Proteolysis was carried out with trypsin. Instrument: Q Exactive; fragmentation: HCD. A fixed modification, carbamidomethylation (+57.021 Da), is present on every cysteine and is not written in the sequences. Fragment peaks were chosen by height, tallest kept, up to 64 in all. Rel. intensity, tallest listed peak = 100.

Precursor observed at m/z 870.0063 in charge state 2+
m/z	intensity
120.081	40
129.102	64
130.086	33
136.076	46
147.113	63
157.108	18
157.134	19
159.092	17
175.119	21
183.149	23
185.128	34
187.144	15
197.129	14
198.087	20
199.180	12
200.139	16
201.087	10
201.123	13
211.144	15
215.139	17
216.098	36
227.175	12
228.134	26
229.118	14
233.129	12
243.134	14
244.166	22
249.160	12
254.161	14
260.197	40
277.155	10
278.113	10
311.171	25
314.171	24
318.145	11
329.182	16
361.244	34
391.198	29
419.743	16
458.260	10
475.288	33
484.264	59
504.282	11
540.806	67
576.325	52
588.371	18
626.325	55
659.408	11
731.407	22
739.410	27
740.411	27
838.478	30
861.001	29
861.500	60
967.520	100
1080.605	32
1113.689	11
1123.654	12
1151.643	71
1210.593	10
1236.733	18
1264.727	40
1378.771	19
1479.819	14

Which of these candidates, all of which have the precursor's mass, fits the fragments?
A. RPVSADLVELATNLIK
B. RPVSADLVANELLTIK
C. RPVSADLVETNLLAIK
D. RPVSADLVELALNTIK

(D)

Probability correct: 0.99
Matched peaks: 147.113 = y1 | 260.197 = y2 | 361.244 = y3 | 475.288 = y4 | 588.371 = y5 | 659.408 = y6 | 1113.689 = y10 | 254.161 = b2 | 626.325 = b6 | 739.410 = b7 | 838.478 = b8 | 419.743 = b8²⁺ | 967.520 = b9 | 484.264 = b9²⁺ | 1080.605 = b10 | 540.806 = b10²⁺ | 1151.643 = b11 | 576.325 = b11²⁺ | 1264.727 = b12 | 1378.771 = b13 | 1479.819 = b14 | 740.411 = b14²⁺ | 129.102 = y1-H2O | 130.086 = y1-NH3 | 458.260 = y4-NH3 | 731.407 = b14-H2O²⁺ | 1123.654 = a11 | 1236.733 = a12 | 861.001 = prec-H2O²⁺ | 861.500 = prec-NH3²⁺ | 157.134 = int(LA-CO) | 185.128 = int(LA) | 187.144 = int(TI-CO) | 197.129 = int(PV) | 198.087 = int(NT-H2O) | 200.139 = int(LN-CO) | 201.123 = int(DL-CO) | 215.139 = int(TI) | 216.098 = int(NT) | 228.134 = int(LN) | 229.118 = int(DL) | 243.134 = int(EL) | 311.171 = int(LNT-H2O) | 314.171 = int(ELA) | 329.182 = int(LNT)